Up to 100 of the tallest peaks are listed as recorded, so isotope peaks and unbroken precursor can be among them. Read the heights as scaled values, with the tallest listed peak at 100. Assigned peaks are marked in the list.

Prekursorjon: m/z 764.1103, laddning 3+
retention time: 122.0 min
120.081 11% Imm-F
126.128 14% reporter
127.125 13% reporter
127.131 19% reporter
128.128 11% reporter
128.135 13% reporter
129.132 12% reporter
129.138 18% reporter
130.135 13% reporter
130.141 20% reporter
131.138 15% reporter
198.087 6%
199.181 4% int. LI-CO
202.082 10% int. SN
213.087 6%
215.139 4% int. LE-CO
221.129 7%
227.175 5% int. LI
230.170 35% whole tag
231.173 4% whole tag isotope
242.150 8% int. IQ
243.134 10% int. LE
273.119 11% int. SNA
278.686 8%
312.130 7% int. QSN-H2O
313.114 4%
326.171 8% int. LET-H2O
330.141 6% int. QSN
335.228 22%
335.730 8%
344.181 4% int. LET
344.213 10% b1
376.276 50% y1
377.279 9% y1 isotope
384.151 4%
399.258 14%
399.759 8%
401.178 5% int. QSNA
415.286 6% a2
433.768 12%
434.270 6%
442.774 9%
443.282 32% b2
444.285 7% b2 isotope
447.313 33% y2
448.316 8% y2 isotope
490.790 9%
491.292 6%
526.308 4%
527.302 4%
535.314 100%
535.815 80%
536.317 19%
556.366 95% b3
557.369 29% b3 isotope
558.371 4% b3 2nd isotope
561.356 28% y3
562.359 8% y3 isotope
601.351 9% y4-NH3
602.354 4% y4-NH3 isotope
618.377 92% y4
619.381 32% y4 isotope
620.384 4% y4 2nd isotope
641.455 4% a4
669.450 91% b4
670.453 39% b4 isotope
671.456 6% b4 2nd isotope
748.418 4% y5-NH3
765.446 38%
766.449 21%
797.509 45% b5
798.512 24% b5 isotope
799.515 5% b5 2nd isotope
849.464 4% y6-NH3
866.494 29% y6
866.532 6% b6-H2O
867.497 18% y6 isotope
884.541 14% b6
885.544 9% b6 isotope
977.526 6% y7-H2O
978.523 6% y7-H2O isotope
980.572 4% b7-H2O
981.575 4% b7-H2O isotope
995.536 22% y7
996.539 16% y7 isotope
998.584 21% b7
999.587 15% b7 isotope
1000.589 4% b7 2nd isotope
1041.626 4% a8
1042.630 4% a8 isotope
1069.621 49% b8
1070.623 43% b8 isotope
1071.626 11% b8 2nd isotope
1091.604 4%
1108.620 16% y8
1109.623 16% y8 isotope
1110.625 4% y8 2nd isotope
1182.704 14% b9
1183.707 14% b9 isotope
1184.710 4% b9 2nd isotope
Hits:
* [TMT6plex]-NVLIQSNAILETFGNAK[TMT6plex] (prob. 0.99)
Mods: a TMT 6/10/11-plex tag on the N-terminus and a TMT 6/10/11-plex tag on K17; Chemical formula: C97[13C]8H174N24[15N]2O30; Calculated monoisotopic mass: 2289.3098 Da; Error: -0.3 ppm; Matched intensity: 77%; Backbone bonds with an ion: 15 of 16; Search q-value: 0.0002; Source protein: Unconventional myosin ID (Myo31DF, Q23978); Residues: 134-150; Protein's organism: Drosophila melanogaster

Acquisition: The biological source of the sample is Drosophila melanogaster. Conditions of this sample: run type: fraction series; strain: w1118; material: thorax (skeletal muscle), male; mixed conditions: age 1 week and 8 weeks; fraction: 13. Peptides were produced with trypsin as the protease. MS/MS on Orbitrap Fusion, fragmentation by HCD.